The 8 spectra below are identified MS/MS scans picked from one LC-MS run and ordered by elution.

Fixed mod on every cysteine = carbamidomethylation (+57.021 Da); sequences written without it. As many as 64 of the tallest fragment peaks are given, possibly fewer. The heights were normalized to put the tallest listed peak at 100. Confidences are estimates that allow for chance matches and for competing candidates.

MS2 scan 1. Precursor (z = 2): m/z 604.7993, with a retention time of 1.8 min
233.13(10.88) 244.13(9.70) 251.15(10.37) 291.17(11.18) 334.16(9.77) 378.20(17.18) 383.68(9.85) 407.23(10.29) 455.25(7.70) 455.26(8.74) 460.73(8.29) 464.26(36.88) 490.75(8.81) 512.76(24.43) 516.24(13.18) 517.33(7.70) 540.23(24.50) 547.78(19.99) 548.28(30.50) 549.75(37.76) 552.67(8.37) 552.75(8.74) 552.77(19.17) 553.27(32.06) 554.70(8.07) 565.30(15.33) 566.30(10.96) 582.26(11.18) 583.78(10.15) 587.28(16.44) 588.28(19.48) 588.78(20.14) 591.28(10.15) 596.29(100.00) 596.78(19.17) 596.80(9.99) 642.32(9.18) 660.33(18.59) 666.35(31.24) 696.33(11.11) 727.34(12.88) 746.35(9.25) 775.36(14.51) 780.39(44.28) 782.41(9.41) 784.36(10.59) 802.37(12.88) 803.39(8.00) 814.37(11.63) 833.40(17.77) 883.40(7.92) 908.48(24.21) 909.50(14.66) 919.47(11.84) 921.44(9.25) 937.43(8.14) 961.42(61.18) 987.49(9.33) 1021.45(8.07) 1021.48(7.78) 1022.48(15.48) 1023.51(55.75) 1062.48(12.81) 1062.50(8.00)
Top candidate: NADKNTTGPYK
How sure: 0.99
Stretches of unproven order: P9-Y10
Fragment annotation: y3 = 407.23, y4 = 464.26, y5 = 565.30, y6 = 666.35, y7 = 780.39, y8 = 908.48, y9 = 1023.51, y10++ = 547.78, b8 = 802.37, b10 = 1062.48, y5-NH3 = 548.28, b7-H2O = 727.34, b8-H2O = 784.36, precursor-NH3++ = 596.29

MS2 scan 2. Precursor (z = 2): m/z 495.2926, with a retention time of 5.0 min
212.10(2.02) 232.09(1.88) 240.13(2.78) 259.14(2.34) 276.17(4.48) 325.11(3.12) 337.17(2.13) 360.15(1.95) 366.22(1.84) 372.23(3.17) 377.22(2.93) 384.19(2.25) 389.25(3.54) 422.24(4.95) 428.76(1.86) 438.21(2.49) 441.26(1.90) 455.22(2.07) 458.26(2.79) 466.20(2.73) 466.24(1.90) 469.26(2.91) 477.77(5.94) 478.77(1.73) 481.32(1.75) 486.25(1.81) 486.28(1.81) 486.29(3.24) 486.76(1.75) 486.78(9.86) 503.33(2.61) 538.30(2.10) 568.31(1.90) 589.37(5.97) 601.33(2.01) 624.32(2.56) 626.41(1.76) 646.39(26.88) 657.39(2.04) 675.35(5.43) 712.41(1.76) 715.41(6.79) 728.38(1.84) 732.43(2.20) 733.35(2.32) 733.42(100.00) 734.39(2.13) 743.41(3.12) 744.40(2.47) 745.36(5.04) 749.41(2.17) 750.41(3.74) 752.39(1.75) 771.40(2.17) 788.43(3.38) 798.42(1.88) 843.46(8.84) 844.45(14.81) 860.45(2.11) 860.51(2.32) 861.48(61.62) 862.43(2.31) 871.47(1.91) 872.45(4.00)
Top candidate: KQSGSLLTR
How sure: 0.99
Stretches of unproven order: S5-L6, T8-R9
Fragment annotation: y2 = 276.17, y3 = 389.25, y5 = 589.37, y6 = 646.39, y7 = 733.42, y8 = 861.48, b6 = 601.33, y2-NH3 = 259.14, y3-NH3 = 372.23, y7-H2O = 715.41, y8-H2O = 843.46, y8-NH3 = 844.45, y8-H2O++ = 422.24, b2-NH3 = 240.13, b4-NH3 = 384.19, precursor-H2O++ = 486.29, precursor-NH3++ = 486.78, int. SGS = 232.09, int. QSGS = 360.15

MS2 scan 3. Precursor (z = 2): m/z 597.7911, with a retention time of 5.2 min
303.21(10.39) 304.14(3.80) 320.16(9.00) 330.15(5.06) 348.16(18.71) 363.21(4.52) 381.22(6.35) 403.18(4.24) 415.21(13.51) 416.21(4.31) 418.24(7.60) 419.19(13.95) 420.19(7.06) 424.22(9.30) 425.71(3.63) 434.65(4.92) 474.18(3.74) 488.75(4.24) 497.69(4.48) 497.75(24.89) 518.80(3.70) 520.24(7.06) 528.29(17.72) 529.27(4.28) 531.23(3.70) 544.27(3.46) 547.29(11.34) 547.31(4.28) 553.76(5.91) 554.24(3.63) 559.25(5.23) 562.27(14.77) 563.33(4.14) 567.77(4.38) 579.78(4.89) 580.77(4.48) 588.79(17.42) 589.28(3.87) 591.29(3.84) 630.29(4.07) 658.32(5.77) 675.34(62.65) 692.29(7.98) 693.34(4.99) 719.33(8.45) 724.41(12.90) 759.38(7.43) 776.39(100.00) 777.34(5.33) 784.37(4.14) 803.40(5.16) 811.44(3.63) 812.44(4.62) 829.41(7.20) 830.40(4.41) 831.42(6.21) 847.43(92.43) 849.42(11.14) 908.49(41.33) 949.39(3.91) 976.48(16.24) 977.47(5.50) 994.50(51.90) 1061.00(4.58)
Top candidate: AEFATQEDRK
How sure: 0.99
Stretches of unproven order: R9-K10
Fragment annotation: y2 = 303.21, y3 = 418.24, y4 = 547.29, y5 = 675.34, y6 = 776.39, y7 = 847.43, y7++ = 424.22, y8 = 994.50, y8++ = 497.75, y9++ = 562.27, b3 = 348.16, b4 = 419.19, b5 = 520.24, b7 = 777.34, y4-H2O = 529.27, y5-NH3 = 658.32, y7-H2O = 829.41, y7-NH3 = 830.40, y7-H2O++ = 415.21, y8-H2O = 976.48, y8-NH3 = 977.47, y8-H2O++ = 488.75, y9-NH3++ = 553.76, b3-H2O = 330.15, b6-H2O = 630.29, a3 = 320.16, precursor-H2O++ = 588.79, precursor-NH3++ = 589.28, int. TQED = 474.18

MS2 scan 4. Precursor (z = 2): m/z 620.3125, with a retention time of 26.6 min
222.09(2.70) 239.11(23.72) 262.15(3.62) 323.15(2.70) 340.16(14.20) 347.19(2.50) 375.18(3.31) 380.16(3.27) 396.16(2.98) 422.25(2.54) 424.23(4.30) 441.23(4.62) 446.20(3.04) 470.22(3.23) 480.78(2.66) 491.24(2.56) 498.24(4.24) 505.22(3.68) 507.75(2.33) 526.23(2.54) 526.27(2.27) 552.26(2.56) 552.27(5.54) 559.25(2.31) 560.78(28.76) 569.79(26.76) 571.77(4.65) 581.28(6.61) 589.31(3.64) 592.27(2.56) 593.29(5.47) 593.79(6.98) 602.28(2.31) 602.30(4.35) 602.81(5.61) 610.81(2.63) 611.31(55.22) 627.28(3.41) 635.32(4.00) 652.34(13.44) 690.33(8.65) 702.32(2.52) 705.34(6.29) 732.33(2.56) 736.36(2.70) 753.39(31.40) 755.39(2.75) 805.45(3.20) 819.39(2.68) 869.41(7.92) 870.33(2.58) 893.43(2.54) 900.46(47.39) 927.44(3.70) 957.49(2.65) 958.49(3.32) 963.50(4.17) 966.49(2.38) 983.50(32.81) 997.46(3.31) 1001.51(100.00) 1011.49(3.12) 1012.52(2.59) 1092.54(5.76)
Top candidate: THTFTNYLSR
How sure: 0.99
Stretches of unproven order: Y7-L8, S9-R10
Fragment annotation: y2 = 262.15, y5 = 652.34, y6 = 753.39, y7 = 900.46, y8 = 1001.51, y9++ = 569.79, b2 = 239.11, b3 = 340.16, b6 = 702.32, y5-NH3 = 635.32, y6-NH3 = 736.36, y8-H2O = 983.50, y9-H2O++ = 560.78, precursor-H2O++ = 611.31, int. FTNY = 526.23

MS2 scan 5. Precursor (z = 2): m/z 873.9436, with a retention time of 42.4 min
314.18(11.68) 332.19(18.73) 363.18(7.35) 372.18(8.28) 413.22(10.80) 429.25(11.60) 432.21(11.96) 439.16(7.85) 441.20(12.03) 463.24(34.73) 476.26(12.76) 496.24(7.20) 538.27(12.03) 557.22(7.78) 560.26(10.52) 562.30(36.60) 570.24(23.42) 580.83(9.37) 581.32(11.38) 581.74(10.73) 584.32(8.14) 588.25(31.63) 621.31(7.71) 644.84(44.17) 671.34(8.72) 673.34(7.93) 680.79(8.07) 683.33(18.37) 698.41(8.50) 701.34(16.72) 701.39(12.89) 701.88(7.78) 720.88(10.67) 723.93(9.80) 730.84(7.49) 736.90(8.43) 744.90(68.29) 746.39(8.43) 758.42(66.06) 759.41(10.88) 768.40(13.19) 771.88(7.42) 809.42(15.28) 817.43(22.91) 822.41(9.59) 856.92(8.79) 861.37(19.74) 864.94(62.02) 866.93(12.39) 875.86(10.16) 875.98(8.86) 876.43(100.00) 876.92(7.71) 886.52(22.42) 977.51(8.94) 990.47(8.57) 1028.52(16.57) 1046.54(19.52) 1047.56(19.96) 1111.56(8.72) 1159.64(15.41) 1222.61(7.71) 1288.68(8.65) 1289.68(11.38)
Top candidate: EESIELCKPVVMQGK
How sure: 0.99
Stretches of unproven order: P9-V10, Q13-K15
Fragment annotation: y3 = 332.19, y4 = 463.24, y5 = 562.30, y7 = 758.42, y8 = 886.52, y9 = 1046.54, y10 = 1159.64, y11 = 1288.68, y11++ = 644.84, y12++ = 701.39, y13++ = 744.90, y14++ = 809.42, b5 = 588.25, b6 = 701.34, b7 = 861.37, y3-H2O = 314.18, b4-H2O = 441.20, b5-H2O = 570.24, b6-H2O = 683.33, a5 = 560.26, a6 = 673.34, precursor-H2O++ = 864.94, y11 iso1 = 1289.68

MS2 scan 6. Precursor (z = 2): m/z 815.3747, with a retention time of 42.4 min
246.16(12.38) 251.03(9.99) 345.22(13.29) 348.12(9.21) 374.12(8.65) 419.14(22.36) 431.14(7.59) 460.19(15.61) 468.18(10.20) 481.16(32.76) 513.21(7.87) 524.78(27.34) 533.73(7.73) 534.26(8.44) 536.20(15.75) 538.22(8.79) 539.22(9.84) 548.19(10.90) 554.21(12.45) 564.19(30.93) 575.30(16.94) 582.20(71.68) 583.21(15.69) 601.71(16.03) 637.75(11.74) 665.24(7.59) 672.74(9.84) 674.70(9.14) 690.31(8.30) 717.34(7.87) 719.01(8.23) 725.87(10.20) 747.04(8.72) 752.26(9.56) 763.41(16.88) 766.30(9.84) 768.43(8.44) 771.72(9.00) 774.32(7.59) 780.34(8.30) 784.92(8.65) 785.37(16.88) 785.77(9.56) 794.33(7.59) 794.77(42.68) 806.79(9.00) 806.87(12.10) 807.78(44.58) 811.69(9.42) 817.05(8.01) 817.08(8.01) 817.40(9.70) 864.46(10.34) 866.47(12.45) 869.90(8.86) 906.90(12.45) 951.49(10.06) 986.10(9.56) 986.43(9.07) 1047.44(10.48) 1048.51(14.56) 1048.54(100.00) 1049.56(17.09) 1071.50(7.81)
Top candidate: YSDDTPSTGGEVVFR
How sure: 0.90
Stretches of unproven order: Y1-S2, G9-R15
Fragment annotation: y7 = 763.41, y8 = 864.46, y9 = 951.49, y10 = 1048.54, y10++ = 524.78, y11++ = 575.30, y13++ = 690.31, b4 = 481.16, b5 = 582.20, b7 = 766.30, b3-H2O = 348.12, b5-H2O = 564.19, precursor-NH3++ = 806.87, int. SDDT = 419.14

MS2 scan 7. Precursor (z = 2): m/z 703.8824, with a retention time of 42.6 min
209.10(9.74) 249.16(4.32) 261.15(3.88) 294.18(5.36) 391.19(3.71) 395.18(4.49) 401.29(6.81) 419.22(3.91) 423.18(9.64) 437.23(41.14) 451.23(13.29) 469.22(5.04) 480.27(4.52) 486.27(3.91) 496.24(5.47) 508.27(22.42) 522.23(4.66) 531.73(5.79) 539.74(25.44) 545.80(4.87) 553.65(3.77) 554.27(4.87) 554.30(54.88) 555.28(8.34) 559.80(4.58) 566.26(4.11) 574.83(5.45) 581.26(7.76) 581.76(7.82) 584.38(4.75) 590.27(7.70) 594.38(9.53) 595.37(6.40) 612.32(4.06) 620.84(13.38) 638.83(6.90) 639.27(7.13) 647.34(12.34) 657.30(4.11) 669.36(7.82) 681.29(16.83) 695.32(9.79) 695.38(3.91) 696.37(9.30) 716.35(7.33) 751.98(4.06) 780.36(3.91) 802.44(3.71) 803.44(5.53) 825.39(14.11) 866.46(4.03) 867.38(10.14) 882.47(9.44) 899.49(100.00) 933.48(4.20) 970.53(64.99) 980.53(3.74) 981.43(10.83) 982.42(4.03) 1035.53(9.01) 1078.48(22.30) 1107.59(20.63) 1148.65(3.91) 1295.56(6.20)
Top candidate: IWHAPTGNELLR
How sure: 0.99
Stretches of unproven order: T6-E9, L10-R12
Fragment annotation: y3 = 401.29, y7 = 802.44, y8 = 899.49, y9 = 970.53, y10 = 1107.59, y10++ = 554.30, y11++ = 647.34, b3 = 437.23, b4 = 508.27, y8-NH3 = 882.47, y11-NH3++ = 638.83, b3-H2O = 419.22, a4 = 480.27, precursor-NH3++ = 695.38, int. HA = 209.10, int. WHA = 395.18

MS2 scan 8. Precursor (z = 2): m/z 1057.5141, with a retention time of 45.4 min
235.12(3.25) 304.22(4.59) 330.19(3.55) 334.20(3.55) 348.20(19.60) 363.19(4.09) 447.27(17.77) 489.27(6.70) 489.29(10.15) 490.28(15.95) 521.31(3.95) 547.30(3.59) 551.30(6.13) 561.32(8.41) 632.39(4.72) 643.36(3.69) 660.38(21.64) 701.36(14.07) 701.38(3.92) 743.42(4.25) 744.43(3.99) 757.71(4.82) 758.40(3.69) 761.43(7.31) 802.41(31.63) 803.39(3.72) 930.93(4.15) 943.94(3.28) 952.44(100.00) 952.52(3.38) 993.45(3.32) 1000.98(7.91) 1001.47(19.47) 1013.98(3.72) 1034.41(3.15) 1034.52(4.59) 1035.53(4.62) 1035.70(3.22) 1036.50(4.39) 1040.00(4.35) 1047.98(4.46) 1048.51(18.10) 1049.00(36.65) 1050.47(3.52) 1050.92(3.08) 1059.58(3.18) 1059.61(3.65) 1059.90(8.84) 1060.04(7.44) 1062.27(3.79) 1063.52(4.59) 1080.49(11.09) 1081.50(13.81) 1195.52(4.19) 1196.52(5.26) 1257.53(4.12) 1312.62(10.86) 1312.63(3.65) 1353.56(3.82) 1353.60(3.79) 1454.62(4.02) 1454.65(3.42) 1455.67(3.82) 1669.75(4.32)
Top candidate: LPHVNVTGTDYDTPDGTGVR
How sure: 0.99
Stretches of unproven order: G8-T9, Y11-D12, P14-D15, G16-R20
Fragment annotation: y5 = 489.27, y7 = 701.36, y8 = 802.41, y10 = 1080.49, y11 = 1195.52, y13 = 1353.60, y14 = 1454.65, y18++ = 952.44, y19++ = 1000.98, b3 = 348.20, b4 = 447.27, b5 = 561.32, b6 = 660.38, b7 = 761.43, b10 = 1034.52, b12 = 1312.62, y18-NH3++ = 943.94, b3-H2O = 330.19, b6-NH3 = 643.36, b7-H2O = 743.42, a6 = 632.39, precursor-H2O++ = 1048.51, precursor-NH3++ = 1049.00, int. PH = 235.12, int. PHVNV = 547.30, b10 iso1 = 1035.53, y11 iso1 = 1196.52

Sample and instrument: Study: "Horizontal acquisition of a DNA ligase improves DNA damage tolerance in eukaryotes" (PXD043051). Species of origin: Adineta vaga. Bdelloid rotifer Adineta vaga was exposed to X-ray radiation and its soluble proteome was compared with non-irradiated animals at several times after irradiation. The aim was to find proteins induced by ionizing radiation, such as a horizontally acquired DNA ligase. Experimental condition: material: whole animal soluble protein extract. Digestion protease: trypsin. For these measurements the instrument was timsTOF Pro.